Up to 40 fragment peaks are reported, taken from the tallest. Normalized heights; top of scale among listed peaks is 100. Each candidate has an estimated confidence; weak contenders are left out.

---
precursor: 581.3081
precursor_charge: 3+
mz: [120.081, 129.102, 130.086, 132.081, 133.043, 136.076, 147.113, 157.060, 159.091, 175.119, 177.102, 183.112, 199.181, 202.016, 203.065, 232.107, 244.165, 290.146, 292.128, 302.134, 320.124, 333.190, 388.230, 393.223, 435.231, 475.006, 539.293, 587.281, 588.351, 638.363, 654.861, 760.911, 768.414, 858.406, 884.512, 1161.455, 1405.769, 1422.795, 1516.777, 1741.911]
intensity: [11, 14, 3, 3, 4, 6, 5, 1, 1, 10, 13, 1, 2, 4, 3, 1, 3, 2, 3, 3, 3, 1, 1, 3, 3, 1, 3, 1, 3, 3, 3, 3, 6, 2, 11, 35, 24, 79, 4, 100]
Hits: {"[Carbamidomethyl]-FDPVRGEVPPRYPR": "very low"}
Precursor neutral mass: 1740.902 Da
Explained peaks: 120.08 is imm. F, 136.08 is imm. Y, 175.12 is y(1), 177.10 is a(1), 292.13 is a(2), 320.12 is b(2), 393.22 is y(6)^2+, 435.23 is y(3), 539.29 is int PVRGE, 638.36 is int PVRGEV, 654.86 is y(11)-NH3^2+, 760.91 is y(13)-NH3^2+, 768.41 is y(6)-NH3, 858.41 is b(7), 884.51 is y(7), 1405.77 is y(12)-NH3, 1422.80 is y(12), 1741.91 is precursor

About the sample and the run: Material from Homo sapiens was analysed. CSF 50 ul, RapigestSF denaturation, DTT reduction, IAM alkylation, overnight trypsin digestion, desalting; nanoLC (EASY-nLC 1000) Q Exactive Plus, 120 min gradient, DDA HCD. The sample: material: cerebrospinal fluid. Proteolysis: trypsin. Fragments with a clear isotope pattern were recalculated as singly charged ions.